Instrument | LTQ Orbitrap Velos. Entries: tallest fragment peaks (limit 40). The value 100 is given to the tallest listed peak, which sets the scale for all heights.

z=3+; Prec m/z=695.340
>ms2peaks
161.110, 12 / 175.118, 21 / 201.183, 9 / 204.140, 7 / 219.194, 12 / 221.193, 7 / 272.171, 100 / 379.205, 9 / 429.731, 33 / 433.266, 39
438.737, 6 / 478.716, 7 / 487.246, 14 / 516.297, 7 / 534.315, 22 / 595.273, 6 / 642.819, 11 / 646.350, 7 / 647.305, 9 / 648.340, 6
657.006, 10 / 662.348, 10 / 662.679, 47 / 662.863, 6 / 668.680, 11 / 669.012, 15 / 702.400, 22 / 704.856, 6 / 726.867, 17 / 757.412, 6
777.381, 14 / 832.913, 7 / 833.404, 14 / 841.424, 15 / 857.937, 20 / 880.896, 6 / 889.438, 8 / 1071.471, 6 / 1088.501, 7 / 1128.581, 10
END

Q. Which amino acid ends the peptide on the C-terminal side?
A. R = arginine.

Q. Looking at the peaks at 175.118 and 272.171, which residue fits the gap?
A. The peaks are 97.053 apart, matching proline (P) with residue mass 97.053.

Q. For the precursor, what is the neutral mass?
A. Neutral mass = 3 × (m/z − 1.00728) = 2082.998 Da.

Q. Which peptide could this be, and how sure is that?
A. (+304.21)-QTPAPVDDTPYRS(+79.97)PR
How sure: confident, 99%

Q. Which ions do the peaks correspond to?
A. 175.118 (y1), 272.171 (y2), 595.273 (y4), 478.716 (y7++), 1071.471 (y8), 433.266 (b1), 534.315 (b2), 702.400 (b4), 1128.581 (b8), 757.412 (y6-H3PO4), 379.205 (y6-H3PO4++), 429.731 (y7-H3PO4++), 487.246 (y8-H3PO4++), 1088.501 (y9-H3PO4), 642.819 (y11-H3PO4++), 726.867 (y13-H3PO4++), 777.381 (y14-H3PO4++), 516.297 (b2-H2O), 857.937 (b13-H3PO4++), 662.679 (p-H3PO4+++)

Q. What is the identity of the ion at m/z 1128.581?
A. m/z 1128.581 = b8; the first 8 residues (QTPAPVDD), charge 1+.

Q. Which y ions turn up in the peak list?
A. y1, y2, y4, y7 and y8.